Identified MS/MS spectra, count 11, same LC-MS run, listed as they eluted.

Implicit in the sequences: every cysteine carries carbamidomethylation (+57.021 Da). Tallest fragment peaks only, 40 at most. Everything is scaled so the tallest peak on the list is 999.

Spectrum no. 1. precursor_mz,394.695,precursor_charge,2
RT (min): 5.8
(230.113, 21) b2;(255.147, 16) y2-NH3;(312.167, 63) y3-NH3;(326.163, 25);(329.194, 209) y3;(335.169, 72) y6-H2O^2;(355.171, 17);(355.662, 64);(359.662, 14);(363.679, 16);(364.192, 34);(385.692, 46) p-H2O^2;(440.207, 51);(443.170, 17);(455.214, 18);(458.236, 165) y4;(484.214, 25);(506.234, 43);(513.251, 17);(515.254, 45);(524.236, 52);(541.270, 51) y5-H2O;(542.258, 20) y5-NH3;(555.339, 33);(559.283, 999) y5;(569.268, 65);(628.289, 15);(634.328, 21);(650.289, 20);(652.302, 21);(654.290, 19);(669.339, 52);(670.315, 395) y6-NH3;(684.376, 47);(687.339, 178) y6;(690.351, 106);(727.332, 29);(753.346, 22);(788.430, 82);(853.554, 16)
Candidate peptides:
1) TQTEGPR (0.99)

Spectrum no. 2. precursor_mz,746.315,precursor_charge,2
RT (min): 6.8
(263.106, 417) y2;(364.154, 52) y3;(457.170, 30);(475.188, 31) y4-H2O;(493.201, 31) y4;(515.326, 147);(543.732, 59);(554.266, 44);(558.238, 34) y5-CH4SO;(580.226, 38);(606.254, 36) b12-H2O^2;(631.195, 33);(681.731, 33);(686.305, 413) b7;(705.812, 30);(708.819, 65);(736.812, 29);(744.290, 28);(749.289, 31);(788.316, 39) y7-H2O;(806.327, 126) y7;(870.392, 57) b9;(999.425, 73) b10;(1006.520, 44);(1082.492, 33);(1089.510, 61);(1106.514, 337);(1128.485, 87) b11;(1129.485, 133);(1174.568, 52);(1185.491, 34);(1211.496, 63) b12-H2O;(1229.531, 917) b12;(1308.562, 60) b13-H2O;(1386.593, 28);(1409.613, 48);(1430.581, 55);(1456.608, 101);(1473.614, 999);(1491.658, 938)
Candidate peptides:
1) KGQEGGEPSEETPM(ox) (0.90)

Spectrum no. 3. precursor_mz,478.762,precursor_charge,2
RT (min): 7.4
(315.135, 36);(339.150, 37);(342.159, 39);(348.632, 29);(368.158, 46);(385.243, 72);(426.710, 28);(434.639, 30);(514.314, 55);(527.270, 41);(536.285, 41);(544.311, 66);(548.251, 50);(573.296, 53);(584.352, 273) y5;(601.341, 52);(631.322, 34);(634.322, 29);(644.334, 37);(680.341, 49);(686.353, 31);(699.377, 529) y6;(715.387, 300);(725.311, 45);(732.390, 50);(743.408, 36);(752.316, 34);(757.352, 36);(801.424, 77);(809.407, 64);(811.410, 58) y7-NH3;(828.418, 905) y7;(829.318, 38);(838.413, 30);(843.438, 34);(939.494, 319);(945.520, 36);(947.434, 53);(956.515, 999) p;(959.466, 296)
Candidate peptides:
1) KEDAQLPR (0.90)

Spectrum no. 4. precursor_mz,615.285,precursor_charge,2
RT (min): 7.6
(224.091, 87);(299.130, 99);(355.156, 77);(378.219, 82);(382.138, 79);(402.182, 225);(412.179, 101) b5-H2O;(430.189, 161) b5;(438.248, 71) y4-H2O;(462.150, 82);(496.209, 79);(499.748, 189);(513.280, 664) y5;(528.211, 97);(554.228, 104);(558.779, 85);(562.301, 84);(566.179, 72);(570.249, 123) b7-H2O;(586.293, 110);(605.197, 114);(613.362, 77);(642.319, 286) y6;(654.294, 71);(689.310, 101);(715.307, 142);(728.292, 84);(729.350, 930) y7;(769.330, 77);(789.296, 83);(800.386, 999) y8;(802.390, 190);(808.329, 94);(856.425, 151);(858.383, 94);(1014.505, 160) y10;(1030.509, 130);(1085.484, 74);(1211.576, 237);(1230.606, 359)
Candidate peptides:
1) AGSDVASEGPSPR (0.90)

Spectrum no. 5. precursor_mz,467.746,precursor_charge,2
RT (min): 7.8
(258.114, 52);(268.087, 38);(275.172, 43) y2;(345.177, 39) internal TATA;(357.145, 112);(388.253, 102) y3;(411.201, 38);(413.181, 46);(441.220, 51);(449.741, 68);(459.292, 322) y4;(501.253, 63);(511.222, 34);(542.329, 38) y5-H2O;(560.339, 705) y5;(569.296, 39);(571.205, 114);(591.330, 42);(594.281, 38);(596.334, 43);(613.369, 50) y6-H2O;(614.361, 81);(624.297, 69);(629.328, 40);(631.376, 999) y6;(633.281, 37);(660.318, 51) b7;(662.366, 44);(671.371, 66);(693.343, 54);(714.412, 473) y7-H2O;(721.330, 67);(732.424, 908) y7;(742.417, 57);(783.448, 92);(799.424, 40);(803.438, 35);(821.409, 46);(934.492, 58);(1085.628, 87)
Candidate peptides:
1) DSTATALQK (0.99)

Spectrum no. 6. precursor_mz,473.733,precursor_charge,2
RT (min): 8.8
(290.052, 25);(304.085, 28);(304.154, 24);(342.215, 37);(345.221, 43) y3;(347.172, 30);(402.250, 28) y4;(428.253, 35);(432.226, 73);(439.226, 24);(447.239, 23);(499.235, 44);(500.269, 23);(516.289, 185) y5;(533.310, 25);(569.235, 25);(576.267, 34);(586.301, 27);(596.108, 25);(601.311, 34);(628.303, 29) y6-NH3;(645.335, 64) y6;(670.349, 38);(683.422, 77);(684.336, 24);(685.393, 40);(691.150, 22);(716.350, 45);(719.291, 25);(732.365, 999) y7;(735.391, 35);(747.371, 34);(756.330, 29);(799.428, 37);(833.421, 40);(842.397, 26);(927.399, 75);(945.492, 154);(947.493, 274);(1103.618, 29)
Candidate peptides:
1) DVSENGLGR (0.99)

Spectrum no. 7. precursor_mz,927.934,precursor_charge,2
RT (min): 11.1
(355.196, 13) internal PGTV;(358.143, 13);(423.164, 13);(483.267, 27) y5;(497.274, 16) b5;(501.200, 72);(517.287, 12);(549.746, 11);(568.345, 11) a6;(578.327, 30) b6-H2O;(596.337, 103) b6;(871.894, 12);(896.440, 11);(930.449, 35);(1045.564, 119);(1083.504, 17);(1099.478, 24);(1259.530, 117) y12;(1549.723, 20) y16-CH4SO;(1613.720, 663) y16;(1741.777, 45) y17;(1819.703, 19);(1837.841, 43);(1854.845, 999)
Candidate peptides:
1) IQPGTVPGCNNSM(ox)PGGPR (0.90)

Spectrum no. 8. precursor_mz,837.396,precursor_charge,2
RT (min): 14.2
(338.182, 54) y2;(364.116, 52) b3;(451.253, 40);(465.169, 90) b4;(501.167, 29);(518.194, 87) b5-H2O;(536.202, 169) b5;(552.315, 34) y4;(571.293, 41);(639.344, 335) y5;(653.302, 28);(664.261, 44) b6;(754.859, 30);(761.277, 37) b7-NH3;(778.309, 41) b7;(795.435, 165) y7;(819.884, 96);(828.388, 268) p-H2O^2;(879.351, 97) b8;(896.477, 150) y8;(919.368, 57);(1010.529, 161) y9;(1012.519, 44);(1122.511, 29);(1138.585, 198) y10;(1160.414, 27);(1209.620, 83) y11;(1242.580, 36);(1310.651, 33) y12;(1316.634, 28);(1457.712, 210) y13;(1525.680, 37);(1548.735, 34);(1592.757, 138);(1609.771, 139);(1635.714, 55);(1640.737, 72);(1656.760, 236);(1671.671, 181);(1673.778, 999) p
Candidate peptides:
1) DTM(ox)TAQNTGVSTLYR (0.99)

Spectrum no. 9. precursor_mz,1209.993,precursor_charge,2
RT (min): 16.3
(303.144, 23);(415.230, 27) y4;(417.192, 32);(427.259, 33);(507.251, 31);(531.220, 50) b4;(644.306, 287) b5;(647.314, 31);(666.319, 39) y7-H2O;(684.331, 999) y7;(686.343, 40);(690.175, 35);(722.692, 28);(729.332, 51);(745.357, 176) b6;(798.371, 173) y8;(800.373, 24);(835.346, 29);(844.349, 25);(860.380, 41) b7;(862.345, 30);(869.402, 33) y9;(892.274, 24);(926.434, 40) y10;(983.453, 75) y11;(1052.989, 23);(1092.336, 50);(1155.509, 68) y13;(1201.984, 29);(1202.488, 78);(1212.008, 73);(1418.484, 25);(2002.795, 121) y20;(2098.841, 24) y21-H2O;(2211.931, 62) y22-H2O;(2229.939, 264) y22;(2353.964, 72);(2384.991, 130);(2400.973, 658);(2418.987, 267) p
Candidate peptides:
1) (ac)-M(ox)LNNLTDCEDGDGGANPGDGNPK (0.99)

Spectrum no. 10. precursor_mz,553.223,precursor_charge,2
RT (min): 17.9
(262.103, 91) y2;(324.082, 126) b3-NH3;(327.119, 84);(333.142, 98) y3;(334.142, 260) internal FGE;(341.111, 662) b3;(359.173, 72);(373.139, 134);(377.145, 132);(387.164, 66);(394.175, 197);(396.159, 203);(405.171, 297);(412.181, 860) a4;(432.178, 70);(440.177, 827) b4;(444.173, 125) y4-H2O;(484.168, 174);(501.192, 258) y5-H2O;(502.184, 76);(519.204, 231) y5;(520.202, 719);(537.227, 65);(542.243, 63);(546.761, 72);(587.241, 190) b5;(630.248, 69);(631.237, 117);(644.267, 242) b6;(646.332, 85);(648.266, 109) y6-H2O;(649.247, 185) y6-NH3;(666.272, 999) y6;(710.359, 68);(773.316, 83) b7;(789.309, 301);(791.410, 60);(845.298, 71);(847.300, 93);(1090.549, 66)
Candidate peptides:
1) (pyro)-QNDVFGEADQ (0.99)

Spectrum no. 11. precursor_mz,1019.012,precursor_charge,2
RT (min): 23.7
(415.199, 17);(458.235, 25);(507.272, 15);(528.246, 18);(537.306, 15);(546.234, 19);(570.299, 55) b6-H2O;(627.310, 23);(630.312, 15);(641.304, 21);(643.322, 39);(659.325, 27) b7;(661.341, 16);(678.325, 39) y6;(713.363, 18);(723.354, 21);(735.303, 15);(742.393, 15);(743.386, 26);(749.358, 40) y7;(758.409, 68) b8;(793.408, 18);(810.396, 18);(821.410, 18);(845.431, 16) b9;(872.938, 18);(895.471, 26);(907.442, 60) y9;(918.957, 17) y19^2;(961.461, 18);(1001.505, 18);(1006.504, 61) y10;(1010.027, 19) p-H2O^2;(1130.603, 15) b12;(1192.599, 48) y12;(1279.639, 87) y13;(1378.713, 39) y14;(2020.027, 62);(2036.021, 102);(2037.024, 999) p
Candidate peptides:
1) ISTATNAVSSVVSAASDTVEK (0.90)

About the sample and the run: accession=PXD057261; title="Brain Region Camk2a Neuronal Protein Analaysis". Material from Mus musculus was analysed. Brain tissue sonicated in urea/SDS lysis buffer, lipid and nucleic acid removal, pre-clearing, enrichment of azide-labelled proteins on DBCO agarose beads, digestion, desalting; nanoElute C18 25 cm, 32 min gradient, timsTOF Pro DDA-PASEF. Protease for the digest: trypsin. The experiment used timsTOF Pro as its mass spectrometer.